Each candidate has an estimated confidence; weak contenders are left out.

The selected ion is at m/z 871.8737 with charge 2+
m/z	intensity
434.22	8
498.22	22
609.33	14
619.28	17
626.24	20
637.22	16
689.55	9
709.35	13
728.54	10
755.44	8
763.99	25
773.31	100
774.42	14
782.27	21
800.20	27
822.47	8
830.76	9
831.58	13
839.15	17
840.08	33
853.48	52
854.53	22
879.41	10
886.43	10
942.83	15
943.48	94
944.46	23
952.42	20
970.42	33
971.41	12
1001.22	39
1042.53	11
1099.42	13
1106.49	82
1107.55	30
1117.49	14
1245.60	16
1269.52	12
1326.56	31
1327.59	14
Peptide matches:
#1 TDAEGYYGIFQGM[Oxidation]M[Oxidation]K | 0.99
Elemental formula: C76H111N17O26S2
Calculated mass: 1741.7328 Da
Error: +0.1 ppm
Bond coverage: 10 of 14
Observed mass: 1741.733 Da
Stretches of unproven order: T1-D2, G12-K15
Annotated peaks:
498.22,y4
626.24,y5 +Q
773.31,y6 +F
886.43,y7 +I
943.48,y8 +G
1106.49,y9 +Y
1269.52,y10 +Y
1326.56,y11 +G
728.54,y12++ +E
763.99,y13++ +A
637.22,b6
800.20,b7 +Y
970.42,b9 +GI
1117.49,b10 +F
1245.60,b11 +Q
619.28,b6-H2O
782.27,b7-H2O
952.42,b9-H2O
1099.42,b10-H2O
774.42,y6 M+1
944.46,y8 M+1
971.41,b9 M+1
1107.55,y9 M+1
1327.59,y11 M+1

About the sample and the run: Proteolytic enzyme: trypsin. Spectra from LTQ Orbitrap Velos, fragmentation method CID. Fragments were measured at unit resolution, so match them within 0.5 m/z.